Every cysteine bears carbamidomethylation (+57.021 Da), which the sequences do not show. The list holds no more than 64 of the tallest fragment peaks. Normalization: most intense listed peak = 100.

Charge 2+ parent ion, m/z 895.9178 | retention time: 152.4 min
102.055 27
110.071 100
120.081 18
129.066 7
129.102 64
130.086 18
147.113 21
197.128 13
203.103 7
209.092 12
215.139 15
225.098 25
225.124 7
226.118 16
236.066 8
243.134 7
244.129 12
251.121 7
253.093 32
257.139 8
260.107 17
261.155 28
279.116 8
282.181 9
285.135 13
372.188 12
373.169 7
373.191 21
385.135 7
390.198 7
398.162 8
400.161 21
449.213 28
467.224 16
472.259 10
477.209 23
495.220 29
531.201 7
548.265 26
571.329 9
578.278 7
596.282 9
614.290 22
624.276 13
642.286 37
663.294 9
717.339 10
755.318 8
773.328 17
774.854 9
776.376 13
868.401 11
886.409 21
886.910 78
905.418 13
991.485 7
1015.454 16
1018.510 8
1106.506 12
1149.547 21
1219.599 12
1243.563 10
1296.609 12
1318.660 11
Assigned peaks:
110.07: immonium H
886.91: p-H2O(2+)
129.10: y1-H2O
642.29: b5
253.09: internal-DH
495.22: b4
261.16: y2
102.06: a1
548.27: y5
225.10: internal-DH-CO
477.21: b4-H2O
614.29: a5
400.16: internal-DHF
886.41: b7
147.11: y1
1149.55: y10
120.08: immonium F
130.09: y1-NH3
773.33: b6
1015.45: b8
467.22: a4
215.14: a2
905.42: y8
285.14: internal-HF
624.28: b5-H2O
776.38: y7
1296.61: y11
372.19: y3-H2O
244.13: y2-NH3
868.40: b7-H2O
1243.56: b10
717.34: y12(2+)
774.85: y13(2+)
663.29: y6
755.32: b6-H2O
279.12: internal-FM
1018.51: y9
257.14: internal-HF-CO
243.13: b2
531.20: internal-DHFM
251.12: internal-FM-CO
390.20: y3
373.17: y3-NH3
225.12: b2-H2O
Possible sequences:
1) EIDHFMLELDGTENK (very strong)
Modifications: none; Monoisotopic mass: 1789.8193 Da; Intensity explained: 79%; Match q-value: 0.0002; Neutral mass: 1789.821 Da; Order not shown by the fragments: E1-I2, G11-T12

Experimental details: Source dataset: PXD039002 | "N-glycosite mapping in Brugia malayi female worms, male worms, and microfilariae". Sample from Brugia malayi. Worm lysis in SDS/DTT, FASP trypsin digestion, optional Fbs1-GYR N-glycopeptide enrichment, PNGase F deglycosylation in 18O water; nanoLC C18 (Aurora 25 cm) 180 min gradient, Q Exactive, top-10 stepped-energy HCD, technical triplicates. Experimental condition: material: whole worms; time: adult male; treatment: PNGase F deglycosylation in 18O water; extract: total tryptic peptides (no enrichment). For digestion, trypsin was used. The instrument used was Q Exactive.